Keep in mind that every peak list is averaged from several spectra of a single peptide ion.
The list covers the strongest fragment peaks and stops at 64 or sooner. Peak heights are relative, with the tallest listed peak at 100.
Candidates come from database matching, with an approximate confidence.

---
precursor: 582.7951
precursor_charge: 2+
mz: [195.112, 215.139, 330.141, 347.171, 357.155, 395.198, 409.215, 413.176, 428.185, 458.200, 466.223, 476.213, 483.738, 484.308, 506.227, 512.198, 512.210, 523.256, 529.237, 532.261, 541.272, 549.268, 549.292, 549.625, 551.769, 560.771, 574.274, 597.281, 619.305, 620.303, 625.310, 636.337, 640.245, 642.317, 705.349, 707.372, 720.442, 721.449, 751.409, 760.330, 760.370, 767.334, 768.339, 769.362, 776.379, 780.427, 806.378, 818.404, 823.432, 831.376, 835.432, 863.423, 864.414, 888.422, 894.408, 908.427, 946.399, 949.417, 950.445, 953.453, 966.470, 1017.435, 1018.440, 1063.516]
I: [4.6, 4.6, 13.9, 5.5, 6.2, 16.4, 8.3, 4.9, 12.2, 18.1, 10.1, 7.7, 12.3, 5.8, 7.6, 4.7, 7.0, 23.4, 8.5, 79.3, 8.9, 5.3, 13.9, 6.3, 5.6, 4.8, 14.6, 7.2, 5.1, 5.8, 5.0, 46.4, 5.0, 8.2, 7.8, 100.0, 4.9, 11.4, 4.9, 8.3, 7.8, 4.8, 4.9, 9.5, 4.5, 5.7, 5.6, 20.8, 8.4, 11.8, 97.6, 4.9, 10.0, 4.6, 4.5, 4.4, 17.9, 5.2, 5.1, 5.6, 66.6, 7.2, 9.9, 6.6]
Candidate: TPMQALQGYR
ID confidence: 99%
Chemical formula: C50H81N15O15S
Calculated monoisotopic mass: 1163.5757 Da
Intensity explained: 66%
Bonds covered: 7 of 9
Order not fixed by the main ion series: G8-R10
Interpreted peaks: y3 395.198; y4 523.256; y5 636.337; y6 707.372; y7 835.432; y8 966.470; y8++ 483.738; y9 1063.516; y9++ 532.261; b3 330.141; b4 458.200; b5 529.237; b6 642.317; y4-NH3 506.227; y5-NH3 619.305; y7-NH3 818.404; b5-NH3 512.210; prec-NH3++ 574.274; PMQ internal 357.155; PMQA internal 428.185; PMQAL internal 541.272

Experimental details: Origin (species): Zea mays. These are CID spectra.